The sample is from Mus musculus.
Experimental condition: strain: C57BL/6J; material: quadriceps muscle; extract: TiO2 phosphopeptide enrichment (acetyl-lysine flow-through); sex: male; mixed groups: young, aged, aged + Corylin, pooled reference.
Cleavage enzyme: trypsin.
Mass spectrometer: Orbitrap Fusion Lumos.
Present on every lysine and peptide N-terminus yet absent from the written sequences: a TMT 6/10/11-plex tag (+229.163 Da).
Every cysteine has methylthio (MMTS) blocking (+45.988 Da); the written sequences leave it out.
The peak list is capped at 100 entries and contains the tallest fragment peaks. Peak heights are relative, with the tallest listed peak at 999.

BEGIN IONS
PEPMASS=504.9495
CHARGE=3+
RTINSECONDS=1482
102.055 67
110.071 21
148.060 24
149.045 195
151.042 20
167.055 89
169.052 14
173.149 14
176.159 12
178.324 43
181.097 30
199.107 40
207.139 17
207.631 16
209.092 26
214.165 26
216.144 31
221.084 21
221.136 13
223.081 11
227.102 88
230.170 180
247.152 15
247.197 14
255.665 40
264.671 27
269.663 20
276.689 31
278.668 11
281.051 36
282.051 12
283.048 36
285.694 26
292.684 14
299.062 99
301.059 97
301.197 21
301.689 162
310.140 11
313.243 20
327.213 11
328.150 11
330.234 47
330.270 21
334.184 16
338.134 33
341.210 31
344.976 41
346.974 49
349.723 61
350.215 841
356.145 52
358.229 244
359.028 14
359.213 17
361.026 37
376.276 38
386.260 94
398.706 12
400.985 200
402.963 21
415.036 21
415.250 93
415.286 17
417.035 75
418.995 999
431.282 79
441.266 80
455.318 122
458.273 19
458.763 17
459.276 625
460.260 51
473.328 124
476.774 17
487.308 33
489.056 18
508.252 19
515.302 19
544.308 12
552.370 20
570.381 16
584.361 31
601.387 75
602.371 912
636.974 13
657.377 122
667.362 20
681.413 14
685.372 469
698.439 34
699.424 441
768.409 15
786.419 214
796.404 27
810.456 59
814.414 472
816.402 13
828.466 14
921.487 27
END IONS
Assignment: QTPEEPPKE
ID confidence: almost certain
Theoretical neutral mass: 1511.8237 Da | Matched intensity: 63% | Protein match: Myosin-binding protein C, fast-type (Mybpc2, Q5XKE0) | Protein positions: 25-33 | Organism: Mus musculus | Specificity: one end was not made by the enzyme | Residues the ladder does not order: P3-E4, P7-K8
Annotated peaks: {"y3": 602.37, "y4^2": 350.22, "b2": 459.28, "b5": 814.41, "b4": 685.37, "y4": 699.42, "b1": 358.23, "a5": 786.42, "cleaved tag": 230.17, "y3^2": 301.69, "internal PK": 455.32, "a4": 657.38, "internal PE": 227.10, "b2-H2O": 441.27, "a2": 431.28, "imm. E": 102.06, "y5-H2O": 810.46, "internal PEE": 356.15, "a1": 330.23, "internal TP": 199.11, "y2-H2O": 487.31, "internal PEE-H2O": 338.13, "y3-H2O": 584.36, "y4-H2O^2": 341.21, "internal TP-H2O": 181.10, "b5-H2O": 796.40, "internal PE-H2O": 209.09, "y1": 148.06, "internal PPK": 552.37, "b4-H2O": 667.36, "y3-H2O^2": 292.68, "y4-H2O": 681.41, "y5": 828.47, "internal TPE": 328.15, "internal TPE-H2O": 310.14}